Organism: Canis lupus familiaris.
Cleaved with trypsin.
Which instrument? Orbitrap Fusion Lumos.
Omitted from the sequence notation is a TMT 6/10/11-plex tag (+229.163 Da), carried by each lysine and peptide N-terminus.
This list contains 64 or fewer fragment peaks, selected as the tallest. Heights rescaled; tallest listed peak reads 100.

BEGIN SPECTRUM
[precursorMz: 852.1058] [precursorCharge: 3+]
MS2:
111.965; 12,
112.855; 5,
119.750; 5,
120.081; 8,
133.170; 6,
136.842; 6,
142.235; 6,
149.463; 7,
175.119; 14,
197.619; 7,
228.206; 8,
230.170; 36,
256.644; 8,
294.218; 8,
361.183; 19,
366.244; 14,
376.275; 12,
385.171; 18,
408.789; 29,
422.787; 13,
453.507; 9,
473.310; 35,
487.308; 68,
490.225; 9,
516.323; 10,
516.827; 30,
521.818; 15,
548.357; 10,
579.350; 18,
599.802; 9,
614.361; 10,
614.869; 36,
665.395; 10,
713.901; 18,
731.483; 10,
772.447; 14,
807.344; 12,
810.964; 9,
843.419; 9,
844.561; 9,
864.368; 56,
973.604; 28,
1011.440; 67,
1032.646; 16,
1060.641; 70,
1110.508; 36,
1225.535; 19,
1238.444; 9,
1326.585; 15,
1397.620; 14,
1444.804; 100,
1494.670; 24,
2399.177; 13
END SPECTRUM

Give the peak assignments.
175.119: y_1+ +R | 361.183: y_3+ +GE | 490.225: y_4+ +E | 807.344: y_7+ +STE | 864.368: y_8+ +G | 1011.440: y_9+ +F | 1110.508: y_10+ +V | 1225.535: y_11+ +D | 1326.585: y_12+ +T | 1397.620: y_13+ +A | 1494.670: y_14+ +P | 294.218: b_1++ +K | 731.483: b_3+ +GS | 366.244: b_3++ | 844.561: b_4+ +L | 422.787: b_4++ | 973.604: b_5+ +E | 487.308: b_5++ | 1060.641: b_6+ +S | 579.350: b_7++ +P | 614.869: b_8++ +A | 665.395: b_9++ +T | 1444.804: b_10+ +D | 772.447: b_11++ +V | 521.818: b_6-H2O++ | 713.901: b_10-H2O++ | 1032.646: a_6+ | 385.171: internal-ESPA | 120.081: imm(F) | 230.170: cleaved tag

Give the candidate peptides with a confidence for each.
* KGSLESPATDVFGSTEEGER	99%

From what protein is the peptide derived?
26S proteasome non-ATPase regulatory subunit 12 (PSMD12, A0A8C0T990), residues 330 to 349.

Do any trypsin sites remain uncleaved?
1, after K1.

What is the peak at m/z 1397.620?
Peak at m/z 1397.620, assigned y_13+: the last 13 residues (ATDVFGSTEEGER), charge 1+.

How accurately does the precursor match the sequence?
Taking 852.1061 as the calculated m/z, the error equals -0.3 ppm.